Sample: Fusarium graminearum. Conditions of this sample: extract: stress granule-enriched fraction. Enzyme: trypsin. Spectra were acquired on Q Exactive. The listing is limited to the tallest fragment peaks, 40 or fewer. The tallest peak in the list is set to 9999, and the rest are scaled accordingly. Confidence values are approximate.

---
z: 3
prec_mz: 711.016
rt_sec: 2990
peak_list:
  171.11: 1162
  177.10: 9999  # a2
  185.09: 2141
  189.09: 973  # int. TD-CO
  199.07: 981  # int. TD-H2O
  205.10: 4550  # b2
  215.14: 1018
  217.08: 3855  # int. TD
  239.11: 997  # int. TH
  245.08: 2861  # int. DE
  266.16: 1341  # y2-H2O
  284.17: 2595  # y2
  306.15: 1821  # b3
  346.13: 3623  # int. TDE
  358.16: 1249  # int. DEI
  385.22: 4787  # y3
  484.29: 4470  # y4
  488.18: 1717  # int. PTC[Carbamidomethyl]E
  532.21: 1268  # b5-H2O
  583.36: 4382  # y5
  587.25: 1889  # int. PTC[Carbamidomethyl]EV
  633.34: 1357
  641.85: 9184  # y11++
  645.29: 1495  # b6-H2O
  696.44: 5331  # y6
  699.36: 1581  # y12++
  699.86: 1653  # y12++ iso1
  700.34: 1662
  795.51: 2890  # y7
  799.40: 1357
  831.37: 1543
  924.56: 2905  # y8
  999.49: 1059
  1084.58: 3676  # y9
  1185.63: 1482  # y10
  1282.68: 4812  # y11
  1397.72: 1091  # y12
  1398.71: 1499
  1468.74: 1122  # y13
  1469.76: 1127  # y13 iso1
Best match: GFTDEIADPTC[Carbamidomethyl]EVLVVTHK
Assignment confidence: 99%
Mods: carbamidomethylation on C11
Intensity explained: 88%
Backbone bonds with an ion: 14 of 18
Observed mass: 2130.026 Da